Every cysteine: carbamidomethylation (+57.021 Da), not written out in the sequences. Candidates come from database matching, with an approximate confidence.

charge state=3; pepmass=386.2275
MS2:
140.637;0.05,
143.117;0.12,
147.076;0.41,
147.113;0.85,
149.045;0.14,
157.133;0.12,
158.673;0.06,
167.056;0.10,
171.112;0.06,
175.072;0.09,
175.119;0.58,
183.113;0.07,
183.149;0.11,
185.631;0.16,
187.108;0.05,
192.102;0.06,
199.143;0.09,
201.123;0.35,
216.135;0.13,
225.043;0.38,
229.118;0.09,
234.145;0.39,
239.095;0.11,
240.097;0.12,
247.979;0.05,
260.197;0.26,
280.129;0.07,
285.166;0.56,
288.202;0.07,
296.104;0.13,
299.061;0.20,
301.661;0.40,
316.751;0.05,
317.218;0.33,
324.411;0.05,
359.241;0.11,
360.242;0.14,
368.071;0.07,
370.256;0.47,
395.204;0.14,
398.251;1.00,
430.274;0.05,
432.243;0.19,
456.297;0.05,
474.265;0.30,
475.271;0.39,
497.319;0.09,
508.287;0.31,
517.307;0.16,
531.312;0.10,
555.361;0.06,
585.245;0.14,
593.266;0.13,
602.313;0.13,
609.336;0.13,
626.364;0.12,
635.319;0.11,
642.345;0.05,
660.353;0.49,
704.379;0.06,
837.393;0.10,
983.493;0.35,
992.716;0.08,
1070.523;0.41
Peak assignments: 147.113 is y1; 260.197 is y2; 285.166 is b2; 317.218 is y3; 370.256 is a3; 398.251 is b3; 432.243 is y4; 497.319 is b4; 531.312 is y5; 609.336 is b5-NH3; 626.364 is b5; 642.345 is y6-H2O; 660.353 is y6
Peptide call: RQIVEVDGIK, 0.99
Chemical formula: C50H89N15O16
Error: -0.4 ppm
Explained intensity: 36%
Backbone bonds with an ion: 8 of 9
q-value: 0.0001

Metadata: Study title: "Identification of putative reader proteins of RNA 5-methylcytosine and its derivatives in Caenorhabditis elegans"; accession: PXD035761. This one is from Caenorhabditis elegans. Sample details: material: whole worm lysate, RNA bait pulldown; time: gravid adult; medium: NGM plates with E. coli HB101. Proteolysis: trypsin. Spectrometer: Q Exactive. Processing: isotope clusters collapsed and converted to charge 1; other peaks left as measured.